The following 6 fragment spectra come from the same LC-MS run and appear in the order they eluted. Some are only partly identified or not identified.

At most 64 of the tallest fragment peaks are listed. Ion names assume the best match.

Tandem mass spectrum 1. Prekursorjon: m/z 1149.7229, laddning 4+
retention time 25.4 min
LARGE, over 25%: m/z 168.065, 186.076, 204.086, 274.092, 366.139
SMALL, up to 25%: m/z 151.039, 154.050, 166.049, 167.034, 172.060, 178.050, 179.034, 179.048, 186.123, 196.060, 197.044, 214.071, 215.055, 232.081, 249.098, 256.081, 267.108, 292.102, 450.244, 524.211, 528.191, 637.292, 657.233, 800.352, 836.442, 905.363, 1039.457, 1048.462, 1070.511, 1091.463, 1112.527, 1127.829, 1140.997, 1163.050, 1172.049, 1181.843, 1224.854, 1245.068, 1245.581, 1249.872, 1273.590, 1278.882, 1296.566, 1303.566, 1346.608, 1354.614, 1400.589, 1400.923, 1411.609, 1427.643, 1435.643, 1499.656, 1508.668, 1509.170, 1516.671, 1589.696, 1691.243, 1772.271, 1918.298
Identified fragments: no assignments
Suggested sequence: no peptide assigned

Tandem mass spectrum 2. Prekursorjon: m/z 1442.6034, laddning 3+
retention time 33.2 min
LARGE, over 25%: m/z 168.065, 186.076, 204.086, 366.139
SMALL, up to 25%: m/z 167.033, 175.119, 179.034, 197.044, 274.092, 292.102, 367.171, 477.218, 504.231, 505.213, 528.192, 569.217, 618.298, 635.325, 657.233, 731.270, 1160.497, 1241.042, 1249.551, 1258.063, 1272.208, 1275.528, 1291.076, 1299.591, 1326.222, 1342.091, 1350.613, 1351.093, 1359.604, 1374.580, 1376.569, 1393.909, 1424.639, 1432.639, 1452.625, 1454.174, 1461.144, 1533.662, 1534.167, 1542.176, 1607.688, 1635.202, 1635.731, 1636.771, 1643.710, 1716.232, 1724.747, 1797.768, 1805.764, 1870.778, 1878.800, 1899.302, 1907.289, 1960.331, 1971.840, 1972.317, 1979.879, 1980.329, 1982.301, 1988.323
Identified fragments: 175.119 [y1 +R], 1160.497 [y9], 1275.528 [y10 +D], 1376.569 [y11 +T], 635.325 [b5], 367.171 [b3-H2O], 504.231 [b4-H2O], 505.213 [b4-NH3], 618.298 [b5-NH3], 168.065 [oxonium HexNAc-2H2O], 186.076 [oxonium HexNAc-H2O], 204.086 [oxonium HexNAc], 366.139 [oxonium HexHexNAc], 528.192 [oxonium Hex2HexNAc], 1258.063 [Y0++], 1359.604 [Y1++], 1432.639 [Y1+Fuc++], 1461.144 [Y2++], 1534.167 [Y2+Fuc++], 1542.176 [Y3++]
Suggested sequence: QQQHLFGSNVTDC(cam)SGNFC(cam)LFR, glycosylated (about 1810 Da of glycan, composition uncertain), taking the precursor as the M+1 isotope peak
Estimated confidence: 90%

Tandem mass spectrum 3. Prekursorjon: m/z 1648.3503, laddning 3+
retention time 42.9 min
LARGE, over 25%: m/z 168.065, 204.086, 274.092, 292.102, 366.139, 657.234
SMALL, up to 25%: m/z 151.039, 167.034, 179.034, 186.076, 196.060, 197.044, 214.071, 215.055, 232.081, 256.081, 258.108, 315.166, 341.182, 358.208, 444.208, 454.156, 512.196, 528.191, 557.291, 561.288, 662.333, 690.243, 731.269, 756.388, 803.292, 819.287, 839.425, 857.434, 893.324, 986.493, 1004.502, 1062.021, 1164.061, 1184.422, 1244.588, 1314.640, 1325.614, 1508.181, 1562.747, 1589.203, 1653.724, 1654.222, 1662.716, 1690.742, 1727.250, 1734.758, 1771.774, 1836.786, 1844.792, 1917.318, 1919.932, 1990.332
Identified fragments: 358.208 [y3 +PNK], 315.166 [b3 +SVQ], 444.208 [b4 +E], 557.291 [b5 +I], 756.388 [b7 +QA], 857.434 [b8 +T], 1004.502 [b9 +F], 1314.640 [b11 +FY], 1562.747 [b13 +FT], 341.182 [y3-NH3], 839.425 [b8-H2O], 986.493 [b9-H2O], 168.065 [oxonium HexNAc-2H2O], 186.076 [oxonium HexNAc-H2O], 204.086 [oxonium HexNAc], 274.092 [oxonium NeuAc-H2O], 292.102 [oxonium NeuAc], 366.139 [oxonium HexHexNAc], 528.191 [oxonium Hex2HexNAc], 657.234 [oxonium HexHexNAcNeuAc], 1062.021 [Y1++], 1244.588 [Y3++], 1325.614 [Y4++], 258.108 [int. QE]
Suggested sequence: SVQEIQATFFYFTPNK, glycosylated (about 3023 Da of glycan, composition uncertain)
Estimated confidence: 90%

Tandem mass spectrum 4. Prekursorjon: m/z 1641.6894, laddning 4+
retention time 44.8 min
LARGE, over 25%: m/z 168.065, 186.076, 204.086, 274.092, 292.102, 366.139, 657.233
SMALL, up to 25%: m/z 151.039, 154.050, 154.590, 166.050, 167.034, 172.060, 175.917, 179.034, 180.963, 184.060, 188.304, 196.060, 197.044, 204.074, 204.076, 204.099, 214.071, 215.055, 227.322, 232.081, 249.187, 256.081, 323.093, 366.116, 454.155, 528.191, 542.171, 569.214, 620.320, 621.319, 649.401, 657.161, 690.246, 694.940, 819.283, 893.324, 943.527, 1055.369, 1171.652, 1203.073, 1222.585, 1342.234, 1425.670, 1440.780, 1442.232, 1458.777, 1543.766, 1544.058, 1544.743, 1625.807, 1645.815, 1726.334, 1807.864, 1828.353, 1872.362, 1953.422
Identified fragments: 621.319 [y6], 1222.585 [y12], 620.320 [b5], 943.527 [b8 +PIL], 1171.652 [b10 +EV], 1458.777 [b13 +SSL], 1440.780 [b13-H2O], 168.065 [oxonium HexNAc-2H2O], 186.076 [oxonium HexNAc-H2O], 204.086 [oxonium HexNAc], 274.092 [oxonium NeuAc-H2O], 292.102 [oxonium NeuAc], 366.139 [oxonium HexHexNAc], 528.191 [oxonium Hex2HexNAc], 657.233 [oxonium HexHexNAcNeuAc], 1442.232 [Y1++], 1543.766 [Y2++]
Suggested sequence: MLFVEPILEVSSLPTTNSTTNSATK plus an N-glycan near 3883 Da; its composition is open
Estimated confidence: 90%

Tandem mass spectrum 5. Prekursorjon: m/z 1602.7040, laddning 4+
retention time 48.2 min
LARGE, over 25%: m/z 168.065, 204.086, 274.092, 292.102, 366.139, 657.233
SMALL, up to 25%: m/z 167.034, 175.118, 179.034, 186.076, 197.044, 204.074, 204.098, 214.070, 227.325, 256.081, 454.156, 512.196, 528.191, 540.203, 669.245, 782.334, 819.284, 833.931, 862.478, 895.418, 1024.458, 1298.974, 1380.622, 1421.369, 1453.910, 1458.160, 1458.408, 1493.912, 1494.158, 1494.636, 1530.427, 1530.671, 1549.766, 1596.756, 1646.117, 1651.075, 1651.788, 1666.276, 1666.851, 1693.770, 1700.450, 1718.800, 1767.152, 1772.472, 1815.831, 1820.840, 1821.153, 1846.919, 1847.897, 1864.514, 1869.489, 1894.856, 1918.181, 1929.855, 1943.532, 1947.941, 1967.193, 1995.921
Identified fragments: no assignments
Suggested sequence: not identified

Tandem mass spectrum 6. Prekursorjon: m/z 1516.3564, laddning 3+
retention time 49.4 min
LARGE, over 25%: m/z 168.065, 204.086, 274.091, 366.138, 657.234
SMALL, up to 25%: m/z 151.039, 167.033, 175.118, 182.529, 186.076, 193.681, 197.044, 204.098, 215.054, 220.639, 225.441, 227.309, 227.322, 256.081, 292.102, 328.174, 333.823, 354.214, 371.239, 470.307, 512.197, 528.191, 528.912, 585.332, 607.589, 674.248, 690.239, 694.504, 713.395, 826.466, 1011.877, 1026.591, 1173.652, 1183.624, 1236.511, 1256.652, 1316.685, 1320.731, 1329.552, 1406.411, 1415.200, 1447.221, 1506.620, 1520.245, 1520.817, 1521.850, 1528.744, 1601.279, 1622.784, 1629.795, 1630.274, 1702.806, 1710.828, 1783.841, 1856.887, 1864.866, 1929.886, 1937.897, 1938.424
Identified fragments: 175.118 [y1 +R], 371.239 [y3 +PV], 470.307 [y4 +V], 585.332 [y5 +D], 713.395 [y6 +Q], 826.466 [y7 +L], 1026.591 [y9 +TV], 1173.652 [y10 +F], 1320.731 [y11 +F], 1520.817 [y13 +SL], 354.214 [y3-NH3], 168.065 [oxonium HexNAc-2H2O], 186.076 [oxonium HexNAc-H2O], 204.086 [oxonium HexNAc], 274.091 [oxonium NeuAc-H2O], 292.102 [oxonium NeuAc], 366.138 [oxonium HexHexNAc], 512.197 [oxonium HexHexNAcFuc], 528.191 [oxonium Hex2HexNAc], 657.234 [oxonium HexHexNAcNeuAc], 1183.624 [Y1++], 1256.652 [Y1+Fuc++], 1447.221 [Y4++]
Suggested sequence: VSNQTLSLFFTVLQDVPVR with an N-glycan of about 2384 Da, composition not settled
Estimated confidence: 90%

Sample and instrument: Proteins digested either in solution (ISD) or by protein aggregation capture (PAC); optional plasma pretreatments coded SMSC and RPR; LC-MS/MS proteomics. The digest was prepared with trypsin. The technique used to fragment the peptides was HCD.